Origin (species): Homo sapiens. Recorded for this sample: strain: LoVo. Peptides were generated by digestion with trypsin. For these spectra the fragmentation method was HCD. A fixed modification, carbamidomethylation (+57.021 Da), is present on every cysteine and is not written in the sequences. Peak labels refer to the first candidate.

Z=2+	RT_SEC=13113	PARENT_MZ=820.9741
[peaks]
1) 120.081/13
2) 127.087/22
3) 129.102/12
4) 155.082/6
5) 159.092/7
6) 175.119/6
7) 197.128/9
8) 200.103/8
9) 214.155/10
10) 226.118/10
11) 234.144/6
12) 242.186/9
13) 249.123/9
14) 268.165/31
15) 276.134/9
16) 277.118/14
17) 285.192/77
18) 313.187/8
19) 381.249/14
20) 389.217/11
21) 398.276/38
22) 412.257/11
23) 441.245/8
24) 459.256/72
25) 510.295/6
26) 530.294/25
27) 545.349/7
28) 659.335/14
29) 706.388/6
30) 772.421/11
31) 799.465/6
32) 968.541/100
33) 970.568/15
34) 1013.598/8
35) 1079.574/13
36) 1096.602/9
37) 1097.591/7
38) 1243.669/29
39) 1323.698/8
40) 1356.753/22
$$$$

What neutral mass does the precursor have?
With 1.00728 as the proton mass, (m/z − 1.00728) × 2 = 1639.934 Da.

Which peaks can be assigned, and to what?
968.54 (y(10)), 285.19 (b(2)), 459.26 (y(5)), 398.28 (b(3)), 268.17 (b(2)-NH3), 1243.67 (y(12)), 530.29 (y(6)), 1356.75 (y(13)), 127.09 (int(PG-CO)), 659.34 (y(7)), 381.25 (b(3)-NH3), 1079.57 (y(11)-NH3), 120.08 (F immonium), 129.10 (a(1)), 389.22 (int(IFQ)), 772.42 (y(8)), 226.12 (int(QP)), 276.13 (int(FQ)), 1096.60 (y(11)), 197.13 (int(PV)), 242.19 (int(KI)), 441.25 (y(5)-H2O), 545.35 (b(4)), 510.30 (int(PVIEA)), 155.08 (int(PG)), 234.14 (y(2))

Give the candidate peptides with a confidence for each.
  [Carbamyl]-LKIFQPVIEAPGASK	0.99